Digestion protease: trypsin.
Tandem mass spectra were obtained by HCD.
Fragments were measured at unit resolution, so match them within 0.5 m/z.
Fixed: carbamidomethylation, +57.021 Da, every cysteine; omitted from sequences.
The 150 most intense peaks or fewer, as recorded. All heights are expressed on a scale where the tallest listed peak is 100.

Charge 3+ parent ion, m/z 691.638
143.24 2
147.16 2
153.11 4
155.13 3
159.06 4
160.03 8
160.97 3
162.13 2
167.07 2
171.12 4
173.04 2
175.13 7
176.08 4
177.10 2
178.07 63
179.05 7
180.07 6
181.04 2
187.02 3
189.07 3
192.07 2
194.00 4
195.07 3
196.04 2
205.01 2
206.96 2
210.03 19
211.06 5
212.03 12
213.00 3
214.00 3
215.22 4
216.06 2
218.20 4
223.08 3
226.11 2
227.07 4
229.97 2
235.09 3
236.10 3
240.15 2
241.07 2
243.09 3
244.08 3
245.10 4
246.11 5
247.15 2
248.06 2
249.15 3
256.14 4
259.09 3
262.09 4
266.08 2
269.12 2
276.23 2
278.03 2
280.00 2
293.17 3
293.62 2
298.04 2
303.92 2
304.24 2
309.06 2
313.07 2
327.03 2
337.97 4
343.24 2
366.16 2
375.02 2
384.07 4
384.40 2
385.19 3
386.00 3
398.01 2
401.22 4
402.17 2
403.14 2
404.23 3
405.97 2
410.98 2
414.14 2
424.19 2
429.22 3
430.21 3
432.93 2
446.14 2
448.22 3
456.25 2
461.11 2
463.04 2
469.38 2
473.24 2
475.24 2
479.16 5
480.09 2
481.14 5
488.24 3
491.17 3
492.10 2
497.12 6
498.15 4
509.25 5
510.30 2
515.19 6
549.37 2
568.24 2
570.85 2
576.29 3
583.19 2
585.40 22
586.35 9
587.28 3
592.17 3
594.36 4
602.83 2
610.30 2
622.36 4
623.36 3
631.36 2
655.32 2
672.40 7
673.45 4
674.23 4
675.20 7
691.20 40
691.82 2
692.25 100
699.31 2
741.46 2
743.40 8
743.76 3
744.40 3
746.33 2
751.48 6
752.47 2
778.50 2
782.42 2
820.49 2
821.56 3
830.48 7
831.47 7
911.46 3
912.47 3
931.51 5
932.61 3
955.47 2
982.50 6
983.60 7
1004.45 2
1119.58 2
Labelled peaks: 175.13 is y1 | 304.24 is y2 | 585.40 is y5 | 672.40 is y6 | 743.40 is y7 | 830.48 is y8 | 931.51 is y9 | 509.25 is b4 | 751.48 is b6 | 911.46 is b7 | 982.50 is b8 | 215.22 is a2 | 510.30 is b4 isotope | 586.35 is y5 isotope | 752.47 is b6 isotope | 932.61 is y9 isotope
Proposed peptide: LEEHLECACTSASPSPER (0.99)
Formula: C83H133N25O33S2
Matched intensity: 14%
Cleavages seen: 11 of 17
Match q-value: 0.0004
Measured neutral mass: 2071.892 Da
Residues whose order the peaks leave open: L1-H4, L5-E6, P14-P16